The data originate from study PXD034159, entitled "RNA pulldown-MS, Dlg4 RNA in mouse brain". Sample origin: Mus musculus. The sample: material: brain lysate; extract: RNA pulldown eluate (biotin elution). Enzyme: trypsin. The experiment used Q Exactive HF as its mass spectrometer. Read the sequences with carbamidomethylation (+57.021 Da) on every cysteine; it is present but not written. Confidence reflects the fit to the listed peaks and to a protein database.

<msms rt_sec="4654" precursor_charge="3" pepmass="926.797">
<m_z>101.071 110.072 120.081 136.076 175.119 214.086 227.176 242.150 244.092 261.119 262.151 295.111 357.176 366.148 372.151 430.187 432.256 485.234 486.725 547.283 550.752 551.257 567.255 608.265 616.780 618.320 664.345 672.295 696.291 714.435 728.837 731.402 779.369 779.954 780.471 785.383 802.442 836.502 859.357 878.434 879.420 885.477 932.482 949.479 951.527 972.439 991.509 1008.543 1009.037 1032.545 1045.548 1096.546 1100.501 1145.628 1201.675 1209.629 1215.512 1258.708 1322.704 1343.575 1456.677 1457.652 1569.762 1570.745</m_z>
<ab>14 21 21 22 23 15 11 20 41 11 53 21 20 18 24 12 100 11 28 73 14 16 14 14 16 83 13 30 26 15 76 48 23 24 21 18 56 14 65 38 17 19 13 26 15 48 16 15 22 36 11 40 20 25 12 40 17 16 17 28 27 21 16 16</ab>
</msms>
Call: HGGTVDEYLQDQLIIFM(+15.99)ALAN(+0.98)GISR (confidence 0.99)
Modifications: oxidation on M17 and deamidation on N21 | Elemental formula: C122H192N32O40S | Monoisotopic mass: 2777.3694 Da | Bonds covered: 18 of 24 | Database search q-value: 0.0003 | Taxon: Mus musculus | Precursor neutral mass: 2777.369 Da
Explained peaks: Imm-Q = 101.07; Imm-H = 110.07; Imm-F = 120.08; Imm-Y = 136.08; y(1) = 175.12; int. LI = 227.18; int. LQ = 242.15; int. QD = 244.09; y(2) = 262.15; int. FM(+15.99) = 295.11; int. LQD = 357.18; int. FM(+15.99)A = 366.15; int. QDQ = 372.15; b(8)^2 = 430.19; y(4) = 432.26; int. LQDQ = 485.23; b(9)^2 = 486.73; y(5) = 547.28; b(10)^2 = 550.75; b(10)^2 isotope = 551.26; b(6) = 567.26; b(11)^2 = 608.27; y(6) = 618.32; b(12)^2 = 672.30; b(7) = 696.29; b(13)^2 = 728.84; y(7) = 731.40; b(14)^2 = 785.38; y(8) = 802.44; b(8) = 859.36; y(9)-CH4SO = 885.48; y(9) = 949.48; b(9) = 972.44; y(10)-CH4SO = 1032.55; y(10) = 1096.55; b(10) = 1100.50; y(11)-CH4SO = 1145.63; y(11) = 1209.63; b(11) = 1215.51; y(12)-CH4SO = 1258.71; y(12) = 1322.70; b(12) = 1343.58; b(13) = 1456.68; b(14) = 1569.76